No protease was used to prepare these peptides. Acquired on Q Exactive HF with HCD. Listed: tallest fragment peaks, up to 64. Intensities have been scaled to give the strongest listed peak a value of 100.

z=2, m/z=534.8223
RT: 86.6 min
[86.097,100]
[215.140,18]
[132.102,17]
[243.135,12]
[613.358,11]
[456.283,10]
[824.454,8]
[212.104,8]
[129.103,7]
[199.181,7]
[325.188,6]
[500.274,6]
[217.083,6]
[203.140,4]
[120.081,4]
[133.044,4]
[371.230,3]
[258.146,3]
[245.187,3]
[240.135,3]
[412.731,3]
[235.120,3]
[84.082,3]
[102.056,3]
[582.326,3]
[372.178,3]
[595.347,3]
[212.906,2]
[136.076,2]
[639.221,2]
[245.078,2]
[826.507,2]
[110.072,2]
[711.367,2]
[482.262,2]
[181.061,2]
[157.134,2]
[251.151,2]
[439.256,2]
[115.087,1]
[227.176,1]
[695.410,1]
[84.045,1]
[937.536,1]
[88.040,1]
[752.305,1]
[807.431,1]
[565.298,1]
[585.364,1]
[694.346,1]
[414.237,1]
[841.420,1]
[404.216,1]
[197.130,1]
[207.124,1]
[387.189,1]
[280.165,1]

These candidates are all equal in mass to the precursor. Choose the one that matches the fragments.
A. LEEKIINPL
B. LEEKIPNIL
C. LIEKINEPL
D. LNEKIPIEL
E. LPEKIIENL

B - LEEKIPNIL. Matched b and y ion counts: 8 for A, 11 for B, 3 for C, 4 for D and 2 for E.

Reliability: 99%
Interpreted peaks:
84.045	immonium E-H2O
84.082	immonium K-NH3
86.097	immonium L/I
102.056	immonium E
132.102	y1
212.104	int. PN
215.140	a2
227.176	y2-H2O
240.135	int. EK-H2O
243.135	b2
245.187	y2
258.146	int. EK
325.188	int. IPN
371.230	int. EKI
372.178	b3
387.189	int. EEK
404.216	b7-NH3(2+)
412.731	b7(2+)
439.256	y4-NH3
456.283	y4
482.262	b4-H2O
500.274	b4
585.364	a5
595.347	b5-H2O
613.358	b5
807.431	b7-NH3
824.454	b7
826.507	y7
937.536	b8